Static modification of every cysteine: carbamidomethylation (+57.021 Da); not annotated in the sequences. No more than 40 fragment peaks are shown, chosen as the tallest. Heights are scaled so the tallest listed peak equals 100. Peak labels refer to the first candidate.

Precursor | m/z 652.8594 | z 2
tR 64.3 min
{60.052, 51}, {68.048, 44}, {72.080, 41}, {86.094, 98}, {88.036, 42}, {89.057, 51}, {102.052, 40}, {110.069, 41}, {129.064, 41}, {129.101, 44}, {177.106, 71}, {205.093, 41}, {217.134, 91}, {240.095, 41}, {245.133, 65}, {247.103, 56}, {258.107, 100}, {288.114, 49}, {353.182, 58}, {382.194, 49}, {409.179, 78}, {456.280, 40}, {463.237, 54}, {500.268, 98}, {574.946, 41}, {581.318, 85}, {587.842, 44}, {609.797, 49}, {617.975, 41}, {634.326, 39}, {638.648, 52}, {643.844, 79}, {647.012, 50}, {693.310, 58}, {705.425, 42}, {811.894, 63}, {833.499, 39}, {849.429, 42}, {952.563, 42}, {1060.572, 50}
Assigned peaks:
- 72.080: immonium V
- 86.094: immonium L/I
- 129.101: y1-H2O
- 240.095: b2-H2O
- 258.107: b2
- 353.182: b3-H2O
- 705.425: y6
- 833.499: y7
First choice: EQLTQLVQFAK (90%)
Modifications: none
Monoisotopic mass: 1303.7136 Da
Error: -7.2 ppm
Share of listed intensity explained: 21%
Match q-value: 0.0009
Protein match: LL-diaminopimelate aminotransferase (L484_002210, W9S1R0)
Protein positions: 255-265
Precursor neutral mass: 1303.704 Da
Residues the ladder does not order: E1-Q2, L3-T4, L6-K11

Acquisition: organism=Morus alba. The sample: material: suspension culture cells; extract: total protein, phenol extraction, tryptic digest. The digest was prepared with trypsin. Fragmentation: CID; instrument: 6550 iFunnel Q-TOF LC/MS.